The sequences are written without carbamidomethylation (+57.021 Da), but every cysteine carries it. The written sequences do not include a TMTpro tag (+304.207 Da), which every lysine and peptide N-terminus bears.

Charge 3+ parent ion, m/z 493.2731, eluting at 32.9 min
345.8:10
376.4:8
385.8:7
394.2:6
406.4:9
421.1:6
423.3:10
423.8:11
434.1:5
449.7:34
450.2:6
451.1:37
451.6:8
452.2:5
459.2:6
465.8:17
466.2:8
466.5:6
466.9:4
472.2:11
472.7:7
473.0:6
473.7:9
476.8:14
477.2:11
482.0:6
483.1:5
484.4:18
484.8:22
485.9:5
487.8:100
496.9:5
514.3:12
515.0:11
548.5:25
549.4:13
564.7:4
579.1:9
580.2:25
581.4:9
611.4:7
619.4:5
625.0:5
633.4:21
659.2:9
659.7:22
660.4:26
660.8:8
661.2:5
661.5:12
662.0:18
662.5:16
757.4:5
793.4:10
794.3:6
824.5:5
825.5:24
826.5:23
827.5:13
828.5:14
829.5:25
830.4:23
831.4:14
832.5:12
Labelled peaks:
406.4: a1
451.1: y1
465.8: b5²⁺ or y5²⁺
548.5: y2 or b2
662.5: b3
793.4: b4
794.3: b4 iso1
Leading candidate: ENNMHPK - firm
PTMs: only the fixed ones | Matched intensity: 14% | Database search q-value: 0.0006 | Protein match: RAB7A-interacting MON1-CCZ1 complex subunit 1 (RIMOC1, A6NDU8) | Taxon: Homo sapiens | Residues the ladder does not order: E1-N3, H5-P6

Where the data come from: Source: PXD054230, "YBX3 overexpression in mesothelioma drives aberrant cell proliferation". Species: Homo sapiens. The study examines changes in RNA-binding proteins in malignant pleural mesothelioma using orthogonal organic phase separation (OOPS). Interfaces (RNA-bound proteins) and inputs (total proteome) of three patient-derived mesothelioma cell lines and healthy primary control cells grown under standard conditions were TMT-multiplexed and analysed, with each deposited result covering all cell lines. Sample details: material: cultured cells; mixed conditions: mesothelioma patient-derived cell lines 7T, 8T, 13T and healthy primary control cells. For digestion, trypsin was used. Instrument and fragmentation method: Orbitrap Fusion Lumos, CID. The fragment scans are low resolution (about ±0.5 m/z).